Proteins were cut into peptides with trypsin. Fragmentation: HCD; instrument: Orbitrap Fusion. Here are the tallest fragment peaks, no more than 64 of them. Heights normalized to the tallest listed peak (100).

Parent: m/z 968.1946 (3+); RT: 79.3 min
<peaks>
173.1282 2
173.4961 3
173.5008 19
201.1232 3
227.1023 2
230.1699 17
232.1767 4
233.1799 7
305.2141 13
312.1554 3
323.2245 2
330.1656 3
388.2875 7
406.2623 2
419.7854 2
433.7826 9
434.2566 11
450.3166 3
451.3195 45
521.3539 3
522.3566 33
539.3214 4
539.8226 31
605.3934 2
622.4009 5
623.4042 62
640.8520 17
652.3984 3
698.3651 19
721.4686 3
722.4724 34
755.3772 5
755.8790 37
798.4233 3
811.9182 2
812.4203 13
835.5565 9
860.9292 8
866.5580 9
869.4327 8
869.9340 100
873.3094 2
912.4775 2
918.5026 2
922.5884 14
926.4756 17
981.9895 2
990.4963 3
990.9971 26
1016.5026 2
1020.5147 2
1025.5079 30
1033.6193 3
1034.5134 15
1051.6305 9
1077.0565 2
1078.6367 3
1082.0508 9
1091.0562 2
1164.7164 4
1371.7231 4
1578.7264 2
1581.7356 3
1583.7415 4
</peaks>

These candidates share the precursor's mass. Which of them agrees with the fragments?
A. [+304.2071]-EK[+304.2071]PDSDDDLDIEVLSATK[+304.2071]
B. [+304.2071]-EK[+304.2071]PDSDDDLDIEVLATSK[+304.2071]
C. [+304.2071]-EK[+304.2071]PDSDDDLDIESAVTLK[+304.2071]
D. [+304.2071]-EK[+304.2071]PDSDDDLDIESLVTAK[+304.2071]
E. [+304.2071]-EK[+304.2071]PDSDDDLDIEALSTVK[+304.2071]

The answer is [+304.2071]-EK[+304.2071]PDSDDDLDIESLVTAK[+304.2071], option D. Matched b and y ions per candidate: 17 for A, 16 for B, 18 for C, 22 for D and 16 for E.

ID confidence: almost certain, 99%
Assigned peaks:
173.1282: int(SL-CO)
201.1232: int(SL)
305.2141: cleaved tag
312.1554: int(IES-H2O)
330.1656: int(IES)
406.2623: a1+
433.7826: b2++
434.2566: b1+
451.3195: y1+
522.3566: y2+
539.8226: b4++
605.3934: y3-H2O+
623.4042: y3+
640.8520: b6++
698.3651: b7++
722.4724: y4+
755.8790: b8++
812.4203: b9++
835.5565: y5+
860.9292: b10-H2O++
866.5580: b2+
869.9340: b10++
922.5884: y6+
926.4756: b11++
981.9895: b12-H2O++
990.9971: b12++
1025.5079: b13-H2O++
1033.6193: y7-H2O+
1034.5134: b13++
1051.6305: y7+
1078.6367: b4+
1082.0508: b14-H2O++
1091.0562: b14++
1164.7164: y8+